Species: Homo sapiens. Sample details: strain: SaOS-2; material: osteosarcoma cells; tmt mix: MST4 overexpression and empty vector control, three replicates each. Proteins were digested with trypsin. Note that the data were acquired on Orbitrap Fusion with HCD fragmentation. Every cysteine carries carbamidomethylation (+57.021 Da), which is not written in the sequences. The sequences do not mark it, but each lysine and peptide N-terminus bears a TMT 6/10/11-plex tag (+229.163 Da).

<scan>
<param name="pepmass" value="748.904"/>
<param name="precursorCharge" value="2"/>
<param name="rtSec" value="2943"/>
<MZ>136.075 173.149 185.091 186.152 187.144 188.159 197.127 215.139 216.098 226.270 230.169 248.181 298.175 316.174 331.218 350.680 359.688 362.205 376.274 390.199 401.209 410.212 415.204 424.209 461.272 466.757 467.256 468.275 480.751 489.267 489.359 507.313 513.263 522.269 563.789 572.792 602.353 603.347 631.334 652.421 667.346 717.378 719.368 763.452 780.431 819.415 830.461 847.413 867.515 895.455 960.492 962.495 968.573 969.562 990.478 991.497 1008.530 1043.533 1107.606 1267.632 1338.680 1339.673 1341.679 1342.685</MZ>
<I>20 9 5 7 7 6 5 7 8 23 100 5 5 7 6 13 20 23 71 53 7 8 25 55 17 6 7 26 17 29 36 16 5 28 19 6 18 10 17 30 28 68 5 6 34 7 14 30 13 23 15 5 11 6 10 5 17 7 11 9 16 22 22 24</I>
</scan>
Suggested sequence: CVIDICMK, 99%
Share of listed intensity explained: 44%; Cleavages seen: 7 of 7; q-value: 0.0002; Organism: Homo sapiens; Residues the ladder does not order: none
Ion assignments: whole tag (230.169); a(1) (362.205); y(1) (376.274); b(1) (390.199); a(2) (461.272); b(2) (489.267); y(2) (507.313); b(3) (602.353); y(3) (667.346); b(4) (717.378); y(4) (780.431); b(5) (830.461); y(5) (895.455); y(6) (1008.530); y(7) (1107.606)